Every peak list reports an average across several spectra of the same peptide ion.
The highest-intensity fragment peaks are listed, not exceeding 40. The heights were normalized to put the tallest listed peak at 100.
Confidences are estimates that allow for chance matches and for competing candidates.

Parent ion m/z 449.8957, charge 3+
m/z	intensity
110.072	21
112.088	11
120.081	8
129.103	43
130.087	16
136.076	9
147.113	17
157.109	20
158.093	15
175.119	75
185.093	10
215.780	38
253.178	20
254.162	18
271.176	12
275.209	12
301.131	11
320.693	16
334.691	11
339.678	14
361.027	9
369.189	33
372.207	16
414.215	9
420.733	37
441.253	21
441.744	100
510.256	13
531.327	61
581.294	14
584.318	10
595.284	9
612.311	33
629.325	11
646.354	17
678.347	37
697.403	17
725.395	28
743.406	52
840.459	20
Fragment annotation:
- 110.072: immonium H
- 129.103: y1-H2O
- 130.087: y1-NH3
- 136.076: immonium Y
- 147.113: y1
- 185.093: b2
- 275.209: y2
Putative peptide: SPHYIVM(ox)NDKK
ID confidence: very likely, 90%
Close rivals: n/a
Formula: C59H94N16O18S; Calculated mass: 1346.6653 Da; Bonds covered: 3 of 10; From protein: Glutamate/gamma-aminobutyrate antiporter (gadC, P63235); Taxon: Escherichia coli; Residues whose order the peaks leave open: S1-P2, H3-D9

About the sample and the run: Species of origin: Escherichia coli. Dissociation method: HCD.